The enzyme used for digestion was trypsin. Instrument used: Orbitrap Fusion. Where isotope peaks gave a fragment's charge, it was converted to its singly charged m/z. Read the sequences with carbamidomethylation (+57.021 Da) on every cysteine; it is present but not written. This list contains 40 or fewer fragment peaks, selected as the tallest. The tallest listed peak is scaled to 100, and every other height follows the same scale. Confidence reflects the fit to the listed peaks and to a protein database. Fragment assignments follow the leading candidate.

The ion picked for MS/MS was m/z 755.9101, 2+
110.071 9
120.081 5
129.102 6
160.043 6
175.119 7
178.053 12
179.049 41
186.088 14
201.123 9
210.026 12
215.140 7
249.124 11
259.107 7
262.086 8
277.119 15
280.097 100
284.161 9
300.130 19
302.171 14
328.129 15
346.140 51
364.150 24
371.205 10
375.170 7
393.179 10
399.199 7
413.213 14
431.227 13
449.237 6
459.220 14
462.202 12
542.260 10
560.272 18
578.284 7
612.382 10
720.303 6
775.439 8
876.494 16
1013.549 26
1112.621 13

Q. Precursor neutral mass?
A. Mass (neutral) 1509.806 Da, computed as (m/z − 1.00728) × 2.

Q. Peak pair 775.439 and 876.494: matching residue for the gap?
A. Between the peaks lies a gap of 101.055, matching threonine (T), for which the residue mass is 101.048.

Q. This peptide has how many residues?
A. 14 amino acid residues.

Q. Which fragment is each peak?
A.
  110.071 immonium H
  175.119 y1
  186.088 b2
  300.130 b3
  371.205 a4
  399.199 b4
  431.227 int(YPLG)
  612.382 y6
  775.439 y7
  876.494 y8
  1013.549 y9
  1112.621 y10

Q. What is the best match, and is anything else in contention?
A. GQNVVHTYPLGIGR
Reliability: 0.99

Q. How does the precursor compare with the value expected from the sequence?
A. The expected m/z is 755.9099, making the error +0.3 ppm.

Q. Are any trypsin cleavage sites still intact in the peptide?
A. There are none.

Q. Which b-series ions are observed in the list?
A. b2, b3 and b4.

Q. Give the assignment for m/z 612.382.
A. m/z: 612.382 | Ion: y6 | Description: the last 6 residues (PLGIGR), charge 1+